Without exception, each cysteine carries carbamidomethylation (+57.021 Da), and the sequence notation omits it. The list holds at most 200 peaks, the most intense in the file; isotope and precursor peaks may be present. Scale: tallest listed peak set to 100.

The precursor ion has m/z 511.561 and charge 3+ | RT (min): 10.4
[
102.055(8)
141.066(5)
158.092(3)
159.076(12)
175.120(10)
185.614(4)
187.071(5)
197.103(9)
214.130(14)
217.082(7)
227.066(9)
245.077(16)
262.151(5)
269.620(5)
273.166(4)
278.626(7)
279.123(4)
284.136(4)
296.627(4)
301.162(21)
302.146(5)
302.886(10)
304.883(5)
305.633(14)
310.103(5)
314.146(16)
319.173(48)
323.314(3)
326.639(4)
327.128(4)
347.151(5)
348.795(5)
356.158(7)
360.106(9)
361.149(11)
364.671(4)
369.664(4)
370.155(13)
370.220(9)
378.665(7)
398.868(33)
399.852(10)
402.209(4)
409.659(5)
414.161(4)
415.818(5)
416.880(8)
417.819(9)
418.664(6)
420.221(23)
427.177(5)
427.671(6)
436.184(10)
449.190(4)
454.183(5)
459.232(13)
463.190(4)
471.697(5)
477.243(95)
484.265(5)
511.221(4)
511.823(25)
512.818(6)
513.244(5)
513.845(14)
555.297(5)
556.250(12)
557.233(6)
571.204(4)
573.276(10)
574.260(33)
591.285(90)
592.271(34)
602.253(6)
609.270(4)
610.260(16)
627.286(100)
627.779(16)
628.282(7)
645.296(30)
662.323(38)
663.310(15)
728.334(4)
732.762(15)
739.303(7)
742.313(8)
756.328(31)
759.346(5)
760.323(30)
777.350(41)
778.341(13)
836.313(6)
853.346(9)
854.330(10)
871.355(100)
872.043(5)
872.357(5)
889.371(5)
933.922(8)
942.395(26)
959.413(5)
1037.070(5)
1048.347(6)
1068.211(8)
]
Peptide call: GRSPNDEDANGTGSR [0.99]
Calculated monoisotopic mass: 1531.6611 Da
Backbone bonds with an ion: 11 of 14
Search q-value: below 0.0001
Protein: Uncharacterized protein (KIW84_064789, A0A9D4WFA7)
Protein positions: 158-172
Organism: Pisum sativum
Stretches of unproven order: G1-R2, P4-D6
Fragment annotation: 102.055 -> E immonium; 141.066 -> int GT-H2O; 158.092 -> y1-NH3+; 159.076 -> int GT; 175.120 -> y1+; 187.071 -> int DA; 197.103 -> b2-NH3+; 214.130 -> b2+; 217.082 -> int DE-CO; 227.066 -> int DE-H2O; 245.077 -> int DE; 262.151 -> y2+; 273.166 -> a3+; 284.136 -> b3-NH3+; 301.162 -> b3+; 302.146 -> y3-NH3+; 305.633 -> b6-NH3++; 314.146 -> b6++; 319.173 -> y3+; 327.128 -> int PND; 360.106 -> int DED; 369.664 -> b7-H2O++; 370.155 -> b7-NH3++; 378.665 -> b7++; 402.209 -> y4-H2O+; 414.161 -> int SPND; 420.221 -> y4+; 427.177 -> b8-H2O++; 427.671 -> b8-NH3++; 436.184 -> b8++; 459.232 -> y5-H2O+; 463.190 -> b9-NH3++; 471.697 -> b9++; 477.243 -> y5+; 557.233 -> b11++; 571.204 -> int PNDED; 573.276 -> y6-H2O+; 574.260 -> y6-NH3+; 591.285 -> y6+; 609.270 -> b6-H2O+; 610.260 -> b6-NH3+; 627.286 -> b6+; 645.296 -> y7-NH3+; 662.323 -> y7+; 728.334 -> a7+; 739.303 -> b7-NH3+; 756.328 -> b7+; 759.346 -> y8-H2O+; 760.323 -> y8-NH3+; 777.350 -> y8+; 853.346 -> b8-H2O+; 854.330 -> b8-NH3+; 871.355 -> b8+; 872.357 -> b8+ M+1; 889.371 -> y9-NH3+; 942.395 -> b9+

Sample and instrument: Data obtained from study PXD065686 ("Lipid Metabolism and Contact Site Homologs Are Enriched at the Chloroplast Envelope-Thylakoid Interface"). Taxonomy: Lathyrus oleraceus. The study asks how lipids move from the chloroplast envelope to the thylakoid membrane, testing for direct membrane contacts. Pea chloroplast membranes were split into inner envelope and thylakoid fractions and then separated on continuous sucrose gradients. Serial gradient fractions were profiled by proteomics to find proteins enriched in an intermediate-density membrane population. Conditions of this sample: material: chloroplast membrane fraction; extract: sucrose gradient membrane fraction, in-gel tryptic digest. Digestion enzyme: trypsin. Recorded on Orbitrap Eclipse.